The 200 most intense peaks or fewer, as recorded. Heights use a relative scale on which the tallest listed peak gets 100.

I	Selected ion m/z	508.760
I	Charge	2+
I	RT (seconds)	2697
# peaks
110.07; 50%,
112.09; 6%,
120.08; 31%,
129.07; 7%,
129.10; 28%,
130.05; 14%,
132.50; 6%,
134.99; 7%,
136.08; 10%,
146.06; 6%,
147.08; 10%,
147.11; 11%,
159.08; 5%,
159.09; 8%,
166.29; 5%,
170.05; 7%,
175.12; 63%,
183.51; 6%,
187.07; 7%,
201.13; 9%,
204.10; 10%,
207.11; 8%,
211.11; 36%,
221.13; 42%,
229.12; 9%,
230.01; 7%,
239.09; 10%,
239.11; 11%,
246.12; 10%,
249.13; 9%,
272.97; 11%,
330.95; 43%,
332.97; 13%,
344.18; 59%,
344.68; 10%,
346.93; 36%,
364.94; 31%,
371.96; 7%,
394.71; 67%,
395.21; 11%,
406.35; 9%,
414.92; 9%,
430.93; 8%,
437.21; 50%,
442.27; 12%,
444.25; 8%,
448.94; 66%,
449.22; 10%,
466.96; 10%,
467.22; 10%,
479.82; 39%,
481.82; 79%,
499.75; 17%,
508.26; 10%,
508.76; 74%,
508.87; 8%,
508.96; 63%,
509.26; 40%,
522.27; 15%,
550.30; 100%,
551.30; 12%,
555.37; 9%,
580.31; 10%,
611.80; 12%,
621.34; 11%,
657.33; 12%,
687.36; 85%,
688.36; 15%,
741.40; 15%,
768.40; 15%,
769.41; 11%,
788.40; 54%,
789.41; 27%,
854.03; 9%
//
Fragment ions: 175.12 (y1 +R); 437.21 (y3 +FD); 550.30 (y4 +L); 687.36 (y5 +H); 344.18 (y5^2); 788.40 (y6 +T); 394.71 (y6^2); 444.25 (y7^2 +V); 130.05 (b1 +[+42.0106]-S); 229.12 (b2 +V); 467.22 (b4 +TH); 580.31 (b5 +L); 211.11 (b2-H2O); 449.22 (b4-H2O); 201.13 (a2); 499.75 (precursor-H2O^2); 508.76 (precursor^2); 239.11 (internal-TH); 110.07 (immonium H); 112.09 (immonium R-NH3); 120.08 (immonium F); 344.68 (y5^2 13C); 395.21 (y6^2 13C); 509.26 (precursor^2 13C); 551.30 (y4 13C); 688.36 (y5 13C)
Best candidate: [+42.0106]-SVTHLFDR
Posterior probability: 0.90
Modifications: acetylation on the N-terminus | Explained intensity: 52% | Bonds covered: 6 of 7 | Organism: Homo sapiens | Neutral mass: 1015.505 Da | Residues the ladder does not order: F6-D7

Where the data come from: Sample organism: Homo sapiens. Ion dissociation was performed by HCD.